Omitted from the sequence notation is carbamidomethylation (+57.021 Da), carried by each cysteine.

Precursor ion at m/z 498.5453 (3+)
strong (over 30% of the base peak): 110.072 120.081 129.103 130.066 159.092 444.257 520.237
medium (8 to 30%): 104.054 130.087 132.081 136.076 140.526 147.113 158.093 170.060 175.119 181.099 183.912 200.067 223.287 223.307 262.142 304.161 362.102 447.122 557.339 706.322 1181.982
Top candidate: MDDPTVEWSEER (prob. 0.90)
Formula: C62H92N16O25S
Monoisotopic mass: 1492.6140 Da
Matched intensity: 36%
From protein: Elongation factor 1-alpha (SMACR_03426, A0A8S8ZCE2)
Location: 449-460
Measured neutral mass: 1492.614 Da
Marked peaks: immonium M 104.054 | y1-NH3 158.093 | immonium W 159.092 | y1 175.119 | y2 304.161 | b3 362.102 | y4 520.237 | y5 706.322

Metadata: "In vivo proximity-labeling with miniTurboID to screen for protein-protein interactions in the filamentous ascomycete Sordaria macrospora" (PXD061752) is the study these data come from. The sample originates from Sordaria macrospora. Recorded for this sample: material: mycelium, biotin affinity-enriched proteins; medium: Biomalt maize medium. Enzyme used for proteolysis: trypsin. Mass spectrometer used: Q Exactive HF. Processing: isotope clusters collapsed and converted to charge 1; other peaks left as measured.